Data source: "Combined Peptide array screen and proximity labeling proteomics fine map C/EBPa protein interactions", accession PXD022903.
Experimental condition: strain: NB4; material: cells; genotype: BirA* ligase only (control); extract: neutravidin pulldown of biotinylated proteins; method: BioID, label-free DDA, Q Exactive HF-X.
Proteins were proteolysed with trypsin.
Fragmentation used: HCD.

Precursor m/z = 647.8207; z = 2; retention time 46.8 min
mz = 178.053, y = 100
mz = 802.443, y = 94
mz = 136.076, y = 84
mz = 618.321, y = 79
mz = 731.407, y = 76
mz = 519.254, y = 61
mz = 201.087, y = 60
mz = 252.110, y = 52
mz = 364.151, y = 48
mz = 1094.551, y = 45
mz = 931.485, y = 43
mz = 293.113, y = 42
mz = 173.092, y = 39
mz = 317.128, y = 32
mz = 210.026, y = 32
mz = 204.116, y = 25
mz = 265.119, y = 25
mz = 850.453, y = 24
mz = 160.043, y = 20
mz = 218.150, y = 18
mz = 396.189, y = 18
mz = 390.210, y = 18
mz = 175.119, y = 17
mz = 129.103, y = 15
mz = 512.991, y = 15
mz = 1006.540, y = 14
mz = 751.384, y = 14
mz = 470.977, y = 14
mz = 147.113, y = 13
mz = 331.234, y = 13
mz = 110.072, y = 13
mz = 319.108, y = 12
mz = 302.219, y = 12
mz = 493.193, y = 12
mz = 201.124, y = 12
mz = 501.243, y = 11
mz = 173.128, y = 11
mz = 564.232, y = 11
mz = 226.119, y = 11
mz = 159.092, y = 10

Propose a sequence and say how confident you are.
AQ(deam)YEALVETNR
Match probability: 98%

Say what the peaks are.
y7 802.443, imm Y 136.076, y5 618.321, y6 731.407, y4 519.254, b2 201.087, b3 364.151, y9 1094.551, y8 931.485, Q(deam)Y internal 293.113, a2 173.092, Q(deam)Y-CO internal 265.119, y3 390.210, y1 175.119, b4 493.193, y4-H2O 501.243, b5 564.232

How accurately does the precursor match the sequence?
With a calculated m/z of 647.8173, the error comes to +5.2 ppm.

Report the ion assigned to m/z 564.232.
m/z 564.232 represents b5, namely the first 5 residues (AQYEA), charge 1+.

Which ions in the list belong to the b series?
b2, b3, b4 and b5.